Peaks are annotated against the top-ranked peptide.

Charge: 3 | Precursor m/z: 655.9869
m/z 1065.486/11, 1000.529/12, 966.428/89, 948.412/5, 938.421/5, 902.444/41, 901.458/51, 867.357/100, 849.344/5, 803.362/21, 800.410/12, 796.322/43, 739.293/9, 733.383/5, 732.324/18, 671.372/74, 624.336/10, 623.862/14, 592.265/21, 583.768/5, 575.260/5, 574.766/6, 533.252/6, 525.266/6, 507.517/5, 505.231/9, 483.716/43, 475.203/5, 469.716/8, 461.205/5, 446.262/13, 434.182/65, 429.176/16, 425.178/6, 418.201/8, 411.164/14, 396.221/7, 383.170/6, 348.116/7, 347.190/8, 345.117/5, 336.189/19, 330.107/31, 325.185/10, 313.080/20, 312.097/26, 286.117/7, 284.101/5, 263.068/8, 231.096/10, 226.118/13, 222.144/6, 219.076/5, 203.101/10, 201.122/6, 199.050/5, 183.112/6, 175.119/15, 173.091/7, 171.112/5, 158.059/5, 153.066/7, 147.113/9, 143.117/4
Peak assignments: 147.113 y1, 347.190 y3, 446.262 y4, 671.372 y6, 336.189 y6^2+, 800.410 y7, 901.458 y8, 1000.529 y9, 867.357 b8, 434.182 b8^2+, 966.428 b9, 483.716 b9^2+, 1065.486 b10, 533.252 b10^2+, 583.768 b11^2+, 849.344 b8-H2O, 425.178 b8-H2O^2+, 948.412 b9-H2O, 475.203 b9-NH3^2+, 574.766 b11-H2O^2+, 575.260 b11-NH3^2+, 143.117 internal-VA-CO, 171.112 internal-VA, 183.112 internal-VT-H2O, 201.122 internal-VT, 203.101 internal-TE-CO, 226.118 internal-PQ, 231.096 internal-TE, 325.185 internal-PQV, 396.221 internal-PQVA, 525.266 internal-PQVAE
First choice: KGHEENGDVVTEPQVAEK
Confidence in the match: 90%
Could also be: none close
Mods: none
Elemental formula: C82H132N24O32
Calculated monoisotopic mass: 1964.9439 Da
Precursor error: -2.6 ppm
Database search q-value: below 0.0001
Taxon: Homo sapiens
Neutral mass: 1964.939 Da

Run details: The biological material was derived from Homo sapiens. The study asks which proteins interact with the previously uncharacterised protein CYYR1. HEK293 cells were transfected with GFP-CYYR1 or GFP alone, and lysates were purified on GFP-Trap resin and compared by label-free quantitative proteomics, with five biological replicates per condition. Experimental condition: strain: HEK293; material: cell lysate; extract: GFP-Trap affinity pull-down. Digestion of the proteins employed trypsin. Run on Q Exactive HF-X, fragmented with HCD.